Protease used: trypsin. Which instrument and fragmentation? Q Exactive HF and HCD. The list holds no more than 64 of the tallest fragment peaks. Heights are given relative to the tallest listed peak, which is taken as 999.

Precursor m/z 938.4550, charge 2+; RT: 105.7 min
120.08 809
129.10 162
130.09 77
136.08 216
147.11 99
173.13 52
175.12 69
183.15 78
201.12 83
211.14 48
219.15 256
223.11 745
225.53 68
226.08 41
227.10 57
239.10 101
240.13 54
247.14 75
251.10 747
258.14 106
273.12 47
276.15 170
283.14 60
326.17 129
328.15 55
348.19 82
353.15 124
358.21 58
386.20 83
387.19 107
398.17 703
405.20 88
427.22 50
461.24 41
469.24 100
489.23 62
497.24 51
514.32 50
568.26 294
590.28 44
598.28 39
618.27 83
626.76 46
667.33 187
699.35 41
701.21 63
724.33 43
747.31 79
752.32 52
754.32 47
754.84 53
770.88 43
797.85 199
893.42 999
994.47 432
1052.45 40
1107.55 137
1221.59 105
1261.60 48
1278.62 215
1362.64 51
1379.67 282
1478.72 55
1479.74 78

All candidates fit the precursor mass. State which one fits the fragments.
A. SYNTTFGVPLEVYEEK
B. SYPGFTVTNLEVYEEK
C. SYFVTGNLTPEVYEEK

SYFVTGNLTPEVYEEK, labeled C. Match counts for b and y ions: 6 for A, 6 for B and 16 for C.

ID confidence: confident
Fragment assignments:
120.08 → immonium F
129.10 → y1-H2O
130.09 → y1-NH3
136.08 → immonium Y
147.11 → y1
173.13 → internal VT-CO
201.12 → internal VT
219.15 → internal FV-CO
223.11 → a2
227.10 → internal PE
247.14 → internal FV
251.10 → b2
258.14 → y2-H2O
273.12 → internal TGN
276.15 → y2
326.17 → internal PEV
328.15 → internal TPE
348.19 → internal FVT
386.20 → internal TGNL
387.19 → y3-H2O
398.17 → b3
405.20 → y3
427.22 → internal TPEV
469.24 → a4
489.23 → internal PEVY
497.24 → b4
568.26 → y4
598.28 → b5
618.27 → internal PEVYE
667.33 → y5
747.31 → internal PEVYEE
752.32 → b7-NH3
893.42 → y7
994.47 → y8
1107.55 → y9
1221.59 → y10
1261.60 → y11-NH3
1278.62 → y11
1362.64 → y12-NH3
1379.67 → y12
1478.72 → y13
1479.74 → y13 isotope